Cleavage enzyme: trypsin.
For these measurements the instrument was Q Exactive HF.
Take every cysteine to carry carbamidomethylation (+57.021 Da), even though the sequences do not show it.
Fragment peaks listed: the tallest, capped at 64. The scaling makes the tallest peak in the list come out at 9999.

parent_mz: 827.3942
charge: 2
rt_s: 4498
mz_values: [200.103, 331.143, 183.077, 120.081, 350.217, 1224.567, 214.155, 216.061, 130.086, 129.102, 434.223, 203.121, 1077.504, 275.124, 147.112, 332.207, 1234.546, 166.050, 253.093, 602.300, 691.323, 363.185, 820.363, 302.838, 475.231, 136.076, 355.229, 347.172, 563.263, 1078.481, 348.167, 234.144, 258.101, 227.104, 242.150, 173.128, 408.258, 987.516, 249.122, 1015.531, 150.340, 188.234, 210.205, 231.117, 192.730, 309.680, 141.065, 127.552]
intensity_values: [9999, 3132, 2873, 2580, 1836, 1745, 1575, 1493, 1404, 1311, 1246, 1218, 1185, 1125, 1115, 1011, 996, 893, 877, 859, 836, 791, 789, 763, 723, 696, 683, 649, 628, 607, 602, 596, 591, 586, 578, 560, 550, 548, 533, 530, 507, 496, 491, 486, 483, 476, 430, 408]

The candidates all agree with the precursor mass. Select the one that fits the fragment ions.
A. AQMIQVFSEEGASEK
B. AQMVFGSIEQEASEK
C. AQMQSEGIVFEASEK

B - AQMVFGSIEQEASEK. Looking at matched b and y ions, we get 5 for A, 10 for B and 6 for C.

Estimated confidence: 0.99
Peak assignments:
200.103	b(2)
331.143	b(3)
183.077	b(2)-NH3
120.081	immonium F
1224.567	y(11)
130.086	y(1)-NH3
129.102	y(1)-H2O
434.223	y(4)
203.121	internal MV-CO
1077.504	y(10)
147.112	y(1)
691.323	y(6)
363.185	y(3)
820.363	y(7)
563.263	y(5)
231.117	internal MV